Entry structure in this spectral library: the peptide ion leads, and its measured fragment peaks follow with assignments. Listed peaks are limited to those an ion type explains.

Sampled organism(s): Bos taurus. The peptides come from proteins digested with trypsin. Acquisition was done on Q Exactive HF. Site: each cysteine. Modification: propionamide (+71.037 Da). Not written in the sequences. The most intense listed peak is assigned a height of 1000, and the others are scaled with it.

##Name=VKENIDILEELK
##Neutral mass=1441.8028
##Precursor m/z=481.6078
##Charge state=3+
# m/z	Abundance	Ion
102.055	92	Imm-E
129.102	833	y1-H2O
130.086	410	y1-NH3
147.113	649	y1
228.171	93	b2
260.197	556	y2
350.186	218	b6 2+
371.230	205	y3-H2O
372.177	384	int. LEE
389.238	165	y3
454.228	129	b4-NH3
471.255	237	b4
485.260	143	int. ILEE
500.274	249	y4-H2O
518.283	836	y4
584.342	101	b5
631.365	1000	y5
672.376	88	y11 2+
699.366	663	b6
744.450	384	y6
812.456	178	b7
859.475	257	y7
P(correct): 0.99

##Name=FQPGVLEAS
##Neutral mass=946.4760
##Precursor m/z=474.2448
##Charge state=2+
# m/z	Abundance	Ion
70.065	219	Imm-P
72.081	252	Imm-V
84.045	158	Imm-E-H2O
86.097	1000	Imm-L/I
88.040	75	y1-H2O
101.071	60	Imm-Q
102.055	434	Imm-E
106.050	576	y1
120.081	477	Imm-F
155.081	137	int. PG
159.076	148	y2-H2O
177.087	401	y2
185.165	86	int. VL-CO
213.161	68	int. VL
215.140	76	int. LE-CO
243.134	203	int. LE
254.149	345	int. PGV
259.106	106	b2-NH3
276.134	314	b2
288.118	45	y3-H2O
367.233	154	int. PGVL
401.202	43	y4-H2O
496.277	205	int. PGVLE
529.274	145	b5
642.357	115	b6
654.350	46	y7-H2O
P(correct): 0.99

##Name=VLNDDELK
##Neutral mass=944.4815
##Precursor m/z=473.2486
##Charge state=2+
# m/z	Abundance	Ion
72.081	1000	Imm-V
84.045	30	Imm-E-H2O
84.081	100	Imm-K-NH3
86.097	675	Imm-L/I
87.056	30	Imm-N
102.055	24	Imm-E
129.102	98	y1-H2O
130.086	45	y1-NH3
147.113	113	y1
185.165	877	a2
213.160	204	b2
228.134	28	int. LN
230.077	51	int. ND
242.186	19	y2-H2O
245.076	42	int. DE
260.196	122	y2
345.105	39	int. NDD
358.161	15	y6-H2O 2+
360.105	26	int. DDE
371.227	38	y3-H2O
389.240	24	y3
423.717	15	y7 2+
464.728	11	p-NH3 2+
504.264	65	y4
619.289	66	y5
716.305	68	y6-NH3
733.335	402	y6
829.398	14	y7-NH3
846.416	129	y7
P(correct): 0.99

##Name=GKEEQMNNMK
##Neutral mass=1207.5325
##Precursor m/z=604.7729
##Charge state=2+
# m/z	Abundance	Ion
84.081	334	Imm-K-NH3
102.055	137	Imm-E
104.053	119	Imm-M
129.102	1000	y1-H2O
147.112	338	y1
186.123	603	b2
278.151	145	y2
297.156	267	b3-H2O
315.164	153	b3
444.206	167	b4
506.240	263	y4
637.276	239	y5
894.376	298	y7
1023.414	366	y8
P(correct): 0.99